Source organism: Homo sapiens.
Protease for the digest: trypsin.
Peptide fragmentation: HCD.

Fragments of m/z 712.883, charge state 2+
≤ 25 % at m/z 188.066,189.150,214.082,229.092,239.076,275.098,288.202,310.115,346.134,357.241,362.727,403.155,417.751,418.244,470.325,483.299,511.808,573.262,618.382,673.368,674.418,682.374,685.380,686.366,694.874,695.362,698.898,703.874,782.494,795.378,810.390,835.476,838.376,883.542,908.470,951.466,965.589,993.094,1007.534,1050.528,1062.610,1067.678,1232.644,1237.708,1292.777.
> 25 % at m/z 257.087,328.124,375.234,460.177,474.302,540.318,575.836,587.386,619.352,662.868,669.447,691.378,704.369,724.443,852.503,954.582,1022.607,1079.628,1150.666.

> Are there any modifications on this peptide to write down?
Reportable modification: yes; carbamylation on the N-terminus.

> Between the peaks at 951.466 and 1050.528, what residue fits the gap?
They sit 99.062 apart, and that matches valine (V) (residue mass 99.068).

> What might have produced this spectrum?
(+43.01)-GSSAGGLQHLVSIR
How sure: 99%

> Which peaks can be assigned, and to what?
188.066 = b2, 257.087 = b3-H2O, 275.098 = b3, 288.202 = y2, 328.124 = b4-H2O, 346.134 = b4, 375.234 = y3, 403.155 = b5, 417.751 = y7-H2O 2+, 418.244 = y7-NH3 2+, 460.177 = b6, 474.302 = y4, 483.299 = y8 2+, 511.808 = y9 2+, 540.318 = y10 2+, 573.262 = b7, 575.836 = y11 2+, 587.386 = y5, 619.352 = y12 2+, 662.868 = y13 2+, 703.874 = precursor-H2O 2+, 704.369 = precursor-NH3 2+, 724.443 = y6, 835.476 = y7-NH3, 838.376 = b9, 852.503 = y7, 951.466 = b10, 965.589 = y8, 1022.607 = y9, 1050.528 = b11, 1062.610 = y10-NH3, 1079.628 = y10, 1150.666 = y11, 1232.644 = b13-H2O, 1237.708 = y12

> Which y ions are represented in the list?
y2, y3, y4, y5, y6, y7, y8, y9, y10, y11, y12 and y13.

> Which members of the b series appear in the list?
b2, b3, b4, b5, b6, b7, b9, b10 and b11.

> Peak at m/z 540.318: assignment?
That's y10 2+ at m/z 540.318, in other words the last 10 residues (GGLQHLVSIR), charge 2+.